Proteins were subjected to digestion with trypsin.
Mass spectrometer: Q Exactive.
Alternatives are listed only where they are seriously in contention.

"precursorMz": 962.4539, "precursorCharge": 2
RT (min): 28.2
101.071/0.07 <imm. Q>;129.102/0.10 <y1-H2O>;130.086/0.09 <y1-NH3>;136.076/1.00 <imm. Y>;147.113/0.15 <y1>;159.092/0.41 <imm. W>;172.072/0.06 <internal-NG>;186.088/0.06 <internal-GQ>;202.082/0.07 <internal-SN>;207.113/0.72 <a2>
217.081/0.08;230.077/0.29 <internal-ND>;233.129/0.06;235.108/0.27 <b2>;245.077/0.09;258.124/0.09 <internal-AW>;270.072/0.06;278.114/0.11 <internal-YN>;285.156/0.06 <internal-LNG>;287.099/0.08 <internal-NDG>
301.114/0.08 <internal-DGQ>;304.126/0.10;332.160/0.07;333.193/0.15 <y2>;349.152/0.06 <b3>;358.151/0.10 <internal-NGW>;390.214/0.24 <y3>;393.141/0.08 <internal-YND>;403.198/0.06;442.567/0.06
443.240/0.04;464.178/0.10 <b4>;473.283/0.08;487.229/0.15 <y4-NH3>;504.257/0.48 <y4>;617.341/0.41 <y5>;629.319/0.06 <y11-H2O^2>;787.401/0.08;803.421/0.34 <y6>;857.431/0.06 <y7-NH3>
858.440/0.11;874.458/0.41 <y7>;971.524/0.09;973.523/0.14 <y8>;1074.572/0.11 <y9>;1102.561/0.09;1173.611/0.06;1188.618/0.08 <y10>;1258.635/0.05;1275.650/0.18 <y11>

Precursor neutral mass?
Computed: 1922.893 Da. Method: (m/z − 1.00728) × 2.

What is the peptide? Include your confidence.
AYNDGQSNTVAWLNGWK
Conf.: 99%

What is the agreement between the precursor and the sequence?
Referenced to the computed m/z of 962.4528, the error is +1.1 ppm.